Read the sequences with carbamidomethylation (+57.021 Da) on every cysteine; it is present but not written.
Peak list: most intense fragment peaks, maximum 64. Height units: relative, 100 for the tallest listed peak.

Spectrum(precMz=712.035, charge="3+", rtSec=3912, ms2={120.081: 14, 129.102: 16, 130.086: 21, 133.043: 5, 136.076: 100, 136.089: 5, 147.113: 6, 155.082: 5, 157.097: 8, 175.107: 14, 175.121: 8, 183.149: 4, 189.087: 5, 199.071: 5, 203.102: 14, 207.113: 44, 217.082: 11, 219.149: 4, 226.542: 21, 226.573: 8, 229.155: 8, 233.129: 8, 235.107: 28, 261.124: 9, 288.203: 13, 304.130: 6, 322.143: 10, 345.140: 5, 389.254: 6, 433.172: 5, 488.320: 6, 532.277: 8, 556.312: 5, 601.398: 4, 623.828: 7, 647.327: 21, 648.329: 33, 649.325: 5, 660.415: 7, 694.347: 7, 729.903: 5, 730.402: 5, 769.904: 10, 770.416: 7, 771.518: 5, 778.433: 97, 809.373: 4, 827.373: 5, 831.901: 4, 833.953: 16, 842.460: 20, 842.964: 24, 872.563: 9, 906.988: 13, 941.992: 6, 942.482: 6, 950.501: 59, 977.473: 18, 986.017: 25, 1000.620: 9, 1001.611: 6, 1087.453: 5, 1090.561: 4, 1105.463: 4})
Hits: {"YASEQPLVRIPGEYNELR": "99%"}
Modifications: none
Explained intensity: 62%
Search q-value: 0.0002
From protein: L-glutamate gamma-semialdehyde dehydrogenase (Ferpe_1995, H9UEV0)
Location: 159-176
Organism: Fervidobacterium pennivorans
Neutral mass: 2133.083 Da
Labelled peaks: 136.076 imm. Y, 155.082 internal PG, 175.121 y1, 189.087 internal SE-CO, 199.071 internal SE-H2O, 207.113 a2, 217.082 internal SE, 235.107 b2, 288.203 y2, 304.130 b3-H2O, 322.143 b3, 345.140 internal SEQ, 433.172 b4-H2O, 623.828 y10(2+), 694.347 y5, 729.903 y12(2+), 730.402 y12(2+)+i, 778.433 y13(2+), 833.953 y14-NH3(2+), 842.460 y14(2+), 842.964 y14(2+)+i, 906.988 y15(2+), 941.992 y16-NH3(2+), 950.501 y16(2+), 977.473 y8, 986.017 y17(2+), 1090.561 y9

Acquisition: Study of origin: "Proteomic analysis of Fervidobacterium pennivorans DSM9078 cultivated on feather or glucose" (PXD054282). The material is from Fervidobacterium pennivorans DSM 9078. Digested with trypsin. Instrument used: Orbitrap Exploris 480.